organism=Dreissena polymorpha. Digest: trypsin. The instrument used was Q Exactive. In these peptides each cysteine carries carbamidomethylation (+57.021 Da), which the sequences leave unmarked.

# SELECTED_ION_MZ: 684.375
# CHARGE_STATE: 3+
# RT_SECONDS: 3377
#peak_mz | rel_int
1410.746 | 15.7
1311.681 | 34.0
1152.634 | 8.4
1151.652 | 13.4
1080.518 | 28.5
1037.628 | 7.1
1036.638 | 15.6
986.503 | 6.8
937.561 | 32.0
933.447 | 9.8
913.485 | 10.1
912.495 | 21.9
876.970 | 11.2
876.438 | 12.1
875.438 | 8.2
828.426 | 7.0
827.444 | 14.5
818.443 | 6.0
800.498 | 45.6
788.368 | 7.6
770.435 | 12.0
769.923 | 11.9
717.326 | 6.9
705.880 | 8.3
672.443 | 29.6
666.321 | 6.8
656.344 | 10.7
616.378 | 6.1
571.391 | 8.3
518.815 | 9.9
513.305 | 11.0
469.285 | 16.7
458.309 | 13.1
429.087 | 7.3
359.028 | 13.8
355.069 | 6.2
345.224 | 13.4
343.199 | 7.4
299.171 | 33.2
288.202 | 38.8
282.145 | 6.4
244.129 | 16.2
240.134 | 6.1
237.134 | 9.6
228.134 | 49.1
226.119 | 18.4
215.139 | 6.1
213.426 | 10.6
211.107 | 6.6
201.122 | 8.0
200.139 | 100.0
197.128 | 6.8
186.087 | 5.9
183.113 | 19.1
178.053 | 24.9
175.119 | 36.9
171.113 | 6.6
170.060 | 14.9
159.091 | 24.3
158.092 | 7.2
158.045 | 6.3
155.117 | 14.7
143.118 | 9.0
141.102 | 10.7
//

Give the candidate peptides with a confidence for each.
{"NIAVDKVCDVHQTILGIR": "firm"}

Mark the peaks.
a2 (200.139) | b2 (228.134) | y7 (800.498) | y2 (288.202) | y1 (175.119) | y11 (1311.681) | b3 (299.171) | y8 (937.561) | y6 (672.443) | y16++ (912.495) | y8++ (469.285) | internal DK (244.129) | y12 (1410.746) | y14++ (827.444) | y3 (345.224) | y10 (1151.652) | y4 (458.309) | y13++ (769.923) | y15++ (876.970) | y11++ (656.344) | y9++ (518.815) | internal VH (237.134) | internal AV-CO (143.118) | y12++ (705.880) | y5 (571.391) | internal VDK (343.199) | y1-NH3 (158.092) | internal TI-H2O (197.128) | internal AV (171.113) | b2-NH3 (211.107) | b3-NH3 (282.145) | internal TI (215.139) | y14-H2O++ (818.443)

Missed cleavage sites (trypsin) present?
The missed-cleavage count is 1, with no cut after K6.

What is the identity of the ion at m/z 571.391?
m/z 571.391 is y5: the last 5 residues (ILGIR), charge 1+.

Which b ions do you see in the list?
b2 and b3.